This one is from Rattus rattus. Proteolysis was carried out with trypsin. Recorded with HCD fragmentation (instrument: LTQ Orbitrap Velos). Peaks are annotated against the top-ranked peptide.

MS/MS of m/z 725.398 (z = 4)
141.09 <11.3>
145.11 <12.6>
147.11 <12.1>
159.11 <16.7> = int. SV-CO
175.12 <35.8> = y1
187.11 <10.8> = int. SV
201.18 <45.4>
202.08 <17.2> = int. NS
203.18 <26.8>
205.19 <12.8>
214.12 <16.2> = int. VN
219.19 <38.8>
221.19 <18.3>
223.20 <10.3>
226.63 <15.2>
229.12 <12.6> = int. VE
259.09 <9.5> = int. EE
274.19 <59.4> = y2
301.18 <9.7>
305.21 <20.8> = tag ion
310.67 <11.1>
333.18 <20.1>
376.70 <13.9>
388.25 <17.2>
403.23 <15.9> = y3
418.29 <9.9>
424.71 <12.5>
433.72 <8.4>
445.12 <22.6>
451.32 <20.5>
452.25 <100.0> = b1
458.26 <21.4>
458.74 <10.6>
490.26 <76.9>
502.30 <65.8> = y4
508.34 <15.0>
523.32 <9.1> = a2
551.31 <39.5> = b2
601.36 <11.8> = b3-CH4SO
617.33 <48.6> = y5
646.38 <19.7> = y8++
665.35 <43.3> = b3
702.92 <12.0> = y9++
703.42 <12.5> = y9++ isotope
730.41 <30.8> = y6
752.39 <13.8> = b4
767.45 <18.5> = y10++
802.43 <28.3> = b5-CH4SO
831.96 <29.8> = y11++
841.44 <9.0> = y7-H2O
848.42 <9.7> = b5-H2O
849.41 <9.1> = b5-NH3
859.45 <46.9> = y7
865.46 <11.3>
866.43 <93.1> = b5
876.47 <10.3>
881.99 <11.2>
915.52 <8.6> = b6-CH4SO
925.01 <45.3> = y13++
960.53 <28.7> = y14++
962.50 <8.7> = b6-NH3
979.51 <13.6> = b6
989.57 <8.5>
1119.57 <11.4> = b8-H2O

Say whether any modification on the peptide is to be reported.
Affirmative: an iTRAQ 8-plex tag on the N-terminus, oxidation on M1 and an iTRAQ 8-plex tag on K13.

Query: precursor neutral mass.
Neutral mass = 4 × (m/z − 1.00728) = 2897.563 Da.

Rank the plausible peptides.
{"(itraq8)-M(ox)VNSNLASVEELK(itraq8)EIDVEVR": "99%"}